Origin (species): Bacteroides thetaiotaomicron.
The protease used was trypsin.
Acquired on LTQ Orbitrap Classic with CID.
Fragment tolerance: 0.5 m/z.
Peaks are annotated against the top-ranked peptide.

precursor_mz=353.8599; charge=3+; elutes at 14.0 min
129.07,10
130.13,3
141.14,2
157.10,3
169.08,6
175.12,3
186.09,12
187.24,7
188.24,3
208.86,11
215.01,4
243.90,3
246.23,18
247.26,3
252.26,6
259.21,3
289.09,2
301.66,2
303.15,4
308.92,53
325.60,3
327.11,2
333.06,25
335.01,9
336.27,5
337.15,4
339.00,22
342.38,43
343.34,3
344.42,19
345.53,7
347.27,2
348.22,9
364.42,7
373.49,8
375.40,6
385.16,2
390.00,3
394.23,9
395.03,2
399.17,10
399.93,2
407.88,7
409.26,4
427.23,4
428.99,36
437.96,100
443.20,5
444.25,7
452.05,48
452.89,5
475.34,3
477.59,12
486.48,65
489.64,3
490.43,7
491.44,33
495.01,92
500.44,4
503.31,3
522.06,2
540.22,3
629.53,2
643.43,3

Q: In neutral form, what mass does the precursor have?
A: By the relation M = (m/z − 1.00728) × 3, M is 1058.558 Da.

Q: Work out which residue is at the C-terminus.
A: Residue: lysine (K).

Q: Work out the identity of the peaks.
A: 246.23 (y2 +VK); 375.40 (y3 +E); 503.31 (y4 +K); 308.92 (y5(2+) +L); 373.49 (y6(2+) +E); 437.96 (y7(2+) +E); 495.01 (y8(2+) +N); 186.09 (b2 +AN); 444.25 (b4 +EE); 129.07 (y1-H2O); 399.17 (b7-H2O(2+) or b7-NH3(2+)); 348.22 (precursor-H2O(3+))

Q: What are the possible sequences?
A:
#1 ANEELKEVK - firm

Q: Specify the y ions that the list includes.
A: y2, y3, y4, y5, y6, y7 and y8.

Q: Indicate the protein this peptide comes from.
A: N5-carboxyaminoimidazole ribonucleotide mutase (purE, A0A679HST8), residues 157 to 165.

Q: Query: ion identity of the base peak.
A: That peak, m/z 437.96, is y7(2+): the last 7 residues (EELKEVK), charge 2+.

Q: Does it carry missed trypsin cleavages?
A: Count: 1. Location: after K6.